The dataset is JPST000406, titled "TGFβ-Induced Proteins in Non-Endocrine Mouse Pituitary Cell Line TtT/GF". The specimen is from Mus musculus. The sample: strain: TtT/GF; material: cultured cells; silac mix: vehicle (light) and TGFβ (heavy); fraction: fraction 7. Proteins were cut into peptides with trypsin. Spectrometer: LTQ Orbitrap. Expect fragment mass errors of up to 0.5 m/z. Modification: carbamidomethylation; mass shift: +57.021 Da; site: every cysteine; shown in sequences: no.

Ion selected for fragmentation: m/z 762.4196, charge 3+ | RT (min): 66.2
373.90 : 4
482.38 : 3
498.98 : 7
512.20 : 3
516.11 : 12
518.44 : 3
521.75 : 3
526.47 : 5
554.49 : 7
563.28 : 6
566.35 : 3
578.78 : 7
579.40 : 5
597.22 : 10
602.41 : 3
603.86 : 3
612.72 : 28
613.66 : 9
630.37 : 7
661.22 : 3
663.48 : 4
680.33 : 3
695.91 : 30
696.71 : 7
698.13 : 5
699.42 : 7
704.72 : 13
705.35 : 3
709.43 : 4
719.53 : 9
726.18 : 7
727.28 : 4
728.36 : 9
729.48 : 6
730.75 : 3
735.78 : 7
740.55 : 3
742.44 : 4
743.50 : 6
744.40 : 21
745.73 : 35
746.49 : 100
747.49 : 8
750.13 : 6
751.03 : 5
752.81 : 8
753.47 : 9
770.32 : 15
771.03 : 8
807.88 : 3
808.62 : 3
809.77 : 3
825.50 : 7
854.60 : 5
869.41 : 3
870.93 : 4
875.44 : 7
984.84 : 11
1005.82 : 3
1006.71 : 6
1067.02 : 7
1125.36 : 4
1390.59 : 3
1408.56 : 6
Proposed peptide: NGESQPLVQTAVTTIPAPTNLK[Label:13C(6)] - very likely
PTMs: a heavy SILAC label on K22
Formula: C93[13C]6H167N27O34
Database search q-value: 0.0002
Measured neutral mass: 2284.237 Da
Residues whose order the peaks leave open: N1-Q5, P6-V8, Q9-V12, T14-I15, P16-A17, P18-K22
Interpreted peaks:
746.49: y7
612.72: b12++
770.32: b15++
704.72: b14-H2O++
516.11: b5
728.36: y7-H2O
747.49: y7 isotope
825.50: b8
854.60: b17++
709.43: b7-NH3
663.48: b13++